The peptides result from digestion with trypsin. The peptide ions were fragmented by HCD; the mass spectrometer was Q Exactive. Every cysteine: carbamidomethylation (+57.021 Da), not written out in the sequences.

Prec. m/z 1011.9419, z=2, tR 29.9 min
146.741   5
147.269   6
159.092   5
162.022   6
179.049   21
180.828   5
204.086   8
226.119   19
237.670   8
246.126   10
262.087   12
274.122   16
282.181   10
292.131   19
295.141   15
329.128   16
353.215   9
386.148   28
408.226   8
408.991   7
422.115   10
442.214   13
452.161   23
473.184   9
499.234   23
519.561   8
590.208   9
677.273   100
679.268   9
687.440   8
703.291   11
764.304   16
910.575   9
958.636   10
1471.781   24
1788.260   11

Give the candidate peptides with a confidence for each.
{"TCCPALAGLVESSPQCLC": "99%"}

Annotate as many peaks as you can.
677.273: y5, 386.148: internal PQC, 499.234: internal PQCL, 452.161: y3, 179.049: y1, 226.119: internal PQ, 292.131: y2, 329.128: internal CPA, 274.122: y2-18, 764.304: y6, 442.214: internal CPAL, 262.087: b2, 703.291: b6, 422.115: b3, 282.181: internal PAL, 590.208: b5, 473.184: internal SPQC

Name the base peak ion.
Ion y5 is the peak at m/z 677.273: the last 5 residues (PQCLC), charge 1+.

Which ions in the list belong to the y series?
y1, y2, y3, y5 and y6.